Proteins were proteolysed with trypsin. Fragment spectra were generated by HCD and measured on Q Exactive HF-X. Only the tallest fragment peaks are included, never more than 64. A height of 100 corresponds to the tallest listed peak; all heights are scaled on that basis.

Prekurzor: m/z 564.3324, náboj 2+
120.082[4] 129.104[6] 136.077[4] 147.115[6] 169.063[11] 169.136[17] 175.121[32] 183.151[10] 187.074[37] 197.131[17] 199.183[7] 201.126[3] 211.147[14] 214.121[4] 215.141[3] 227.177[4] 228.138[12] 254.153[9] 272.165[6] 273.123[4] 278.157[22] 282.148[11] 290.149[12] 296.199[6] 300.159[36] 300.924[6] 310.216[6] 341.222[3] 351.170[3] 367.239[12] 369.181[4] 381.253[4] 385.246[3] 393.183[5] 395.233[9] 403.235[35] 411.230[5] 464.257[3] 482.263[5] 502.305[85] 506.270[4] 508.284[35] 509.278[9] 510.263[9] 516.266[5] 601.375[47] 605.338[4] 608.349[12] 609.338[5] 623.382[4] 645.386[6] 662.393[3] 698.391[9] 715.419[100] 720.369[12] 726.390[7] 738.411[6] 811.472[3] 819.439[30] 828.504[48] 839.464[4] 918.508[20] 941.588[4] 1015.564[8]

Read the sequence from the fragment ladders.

Neutral precursor mass: 1126.650 Da, from m/z 564.3324 at charge 2+.

Series: y; read from: C-terminus; start: water plus a proton (19.018):
y1 175.121: +156.103 = R
y2 290.149: +115.028 = D
y3 403.235: +113.086 = L/I
y4 502.305: +99.070 = V
y5 601.375: +99.070 = V
y6 715.419: +114.044 = N
y7 828.504: +113.085 = L/I
y8 941.588: +113.084 = L/I
MH+ - last y ion: 186.07 = a gap (could be W, or A + D, or E + G, in either order)

b fragments, read from the N-terminus, starting with one proton (1.007):
b ion 187.074: +186.067 = a gap (could be W, or A + D, or E + G, in either order)
b ion 300.159: +113.085 = L/I

So far the sequence reads <gap 186.067>LLNVVLDR, with masses in place of the unread parts. I and L are not distinguished.

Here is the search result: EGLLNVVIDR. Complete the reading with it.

EG accounts for the 186.067 gap (calc. 186.064).
Calculated mass 1126.635 Da; observed 1126.650 Da.

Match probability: 99%
Peak identities: 175.121 is y1; 290.149 is y2; 403.235 is y3; 502.305 is y4; 601.375 is y5; 715.419 is y6; 828.504 is y7; 941.588 is y8; 187.074 is b2; 300.159 is b3; 273.123 is y2-NH3; 698.391 is y6-NH3; 811.472 is y7-NH3; 169.063 is b2-H2O; 282.148 is b3-H2O; 395.233 is b4-H2O; 509.278 is b5-H2O; 510.263 is b5-NH3; 608.349 is b6-H2O; 609.338 is b6-NH3; 272.165 is a3; 199.183 is LL-CO internal; 214.121 is NV internal; 227.177 is LL internal; 228.138 is LN internal; 341.222 is LLN internal
Probably mixed in: LPVVDVIDMK (2+, m/z 564.83): 147.115 is y1; 211.147 is b2; 278.157 is y2; 310.216 is b3; 393.183 is y3; 506.270 is y4; 605.338 is y5; 623.382 is b6; 720.369 is y6; 819.439 is y7; 918.508 is y8; 1015.564 is y9